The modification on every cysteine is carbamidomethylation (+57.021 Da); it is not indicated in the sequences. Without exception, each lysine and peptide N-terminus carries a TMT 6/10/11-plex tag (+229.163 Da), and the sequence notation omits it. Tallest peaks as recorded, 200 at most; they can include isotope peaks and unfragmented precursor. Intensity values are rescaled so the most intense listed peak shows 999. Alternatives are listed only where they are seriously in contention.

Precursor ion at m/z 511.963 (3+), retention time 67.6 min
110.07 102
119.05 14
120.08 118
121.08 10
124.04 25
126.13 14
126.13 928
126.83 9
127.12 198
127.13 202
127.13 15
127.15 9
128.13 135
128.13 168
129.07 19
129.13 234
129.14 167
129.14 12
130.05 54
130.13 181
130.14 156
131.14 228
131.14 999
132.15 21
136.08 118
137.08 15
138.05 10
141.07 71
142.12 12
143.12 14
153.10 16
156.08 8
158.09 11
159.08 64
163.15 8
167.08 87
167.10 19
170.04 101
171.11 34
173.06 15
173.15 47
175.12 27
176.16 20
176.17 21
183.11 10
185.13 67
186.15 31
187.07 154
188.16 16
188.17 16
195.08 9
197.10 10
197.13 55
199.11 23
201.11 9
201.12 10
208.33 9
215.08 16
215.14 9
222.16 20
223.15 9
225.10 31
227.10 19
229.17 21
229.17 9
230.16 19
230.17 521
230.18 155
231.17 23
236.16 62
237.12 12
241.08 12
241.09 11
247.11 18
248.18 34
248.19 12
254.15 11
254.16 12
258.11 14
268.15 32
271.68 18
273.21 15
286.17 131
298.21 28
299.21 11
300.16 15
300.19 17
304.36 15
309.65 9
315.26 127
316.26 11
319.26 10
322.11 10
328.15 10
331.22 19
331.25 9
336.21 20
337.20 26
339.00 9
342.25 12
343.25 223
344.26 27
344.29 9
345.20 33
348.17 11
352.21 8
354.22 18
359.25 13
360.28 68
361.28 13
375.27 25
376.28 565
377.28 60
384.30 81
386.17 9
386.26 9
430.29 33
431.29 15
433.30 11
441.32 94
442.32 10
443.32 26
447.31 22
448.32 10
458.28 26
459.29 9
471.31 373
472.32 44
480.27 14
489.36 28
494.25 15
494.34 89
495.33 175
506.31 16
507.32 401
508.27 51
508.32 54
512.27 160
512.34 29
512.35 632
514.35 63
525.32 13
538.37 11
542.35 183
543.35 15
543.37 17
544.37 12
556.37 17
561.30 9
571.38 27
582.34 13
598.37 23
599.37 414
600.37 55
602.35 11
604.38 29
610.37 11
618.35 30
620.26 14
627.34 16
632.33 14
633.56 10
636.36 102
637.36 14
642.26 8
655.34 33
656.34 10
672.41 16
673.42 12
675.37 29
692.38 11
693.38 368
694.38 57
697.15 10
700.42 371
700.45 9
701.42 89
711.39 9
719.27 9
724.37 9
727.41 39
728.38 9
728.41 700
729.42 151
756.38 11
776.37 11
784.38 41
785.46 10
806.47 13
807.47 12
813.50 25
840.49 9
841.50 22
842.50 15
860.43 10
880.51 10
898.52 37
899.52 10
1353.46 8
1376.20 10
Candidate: IQAGEIGEMK
Estimated confidence: 0.99
Not ruled out: none close
Mods: only the fixed ones
Chemical formula: C61[13C]8H118N14[15N]2O20S
Intensity explained: 68%
From protein: Y-box-binding protein 3 (YBX3, P16989)
Position in protein: 259-268
Species: Homo sapiens
Neutral mass: 1532.867 Da
Ion assignments:
126.13  reporter
126.13  reporter
127.12  reporter
127.13  reporter
127.13  reporter
128.13  reporter
128.13  reporter
129.07  int AG
129.13  reporter
129.14  reporter
129.14  reporter
130.13  reporter
130.14  reporter
131.14  reporter
131.14  reporter
132.15  reporter 13C
143.12  int IG-CO
159.08  int GE-CO
171.11  int IG
187.07  int GE
230.17  whole tag
231.17  whole tag 13C
254.16  y2^2
258.11  int AGE
300.16  int GEI
315.26  a1
316.26  a1 13C
343.25  b1
344.26  b1 13C
359.25  y1-NH3
376.28  y1
377.28  y1 13C
386.17  int QAGE
443.32  a2
471.31  b2
472.32  b2 13C
507.32  y2
508.32  y2 13C
514.35  a3
525.32  b3-NH3
542.35  b3
543.35  b3 13C
571.38  a4
582.34  b4-NH3
599.37  b4
600.37  b4 13C
618.35  y3-H2O
636.36  y3
637.36  y3 13C
675.37  y4-H2O
693.38  y4
694.38  y4 13C
700.42  a5
701.42  a5 13C
711.39  b5-NH3
728.41  b5
729.42  b5 13C
806.47  y5
807.47  y5 13C
813.50  a6
841.50  b6
842.50  b6 13C
880.51  b7-H2O
898.52  b7
899.52  b7 13C

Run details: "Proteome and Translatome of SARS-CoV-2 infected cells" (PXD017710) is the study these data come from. The specimen is from Homo sapiens. Conditions of this sample: run type: fraction series; material: cells; fraction: 4. Enzyme used for proteolysis: trypsin. Spectra were recorded on Q Exactive HF using HCD fragmentation.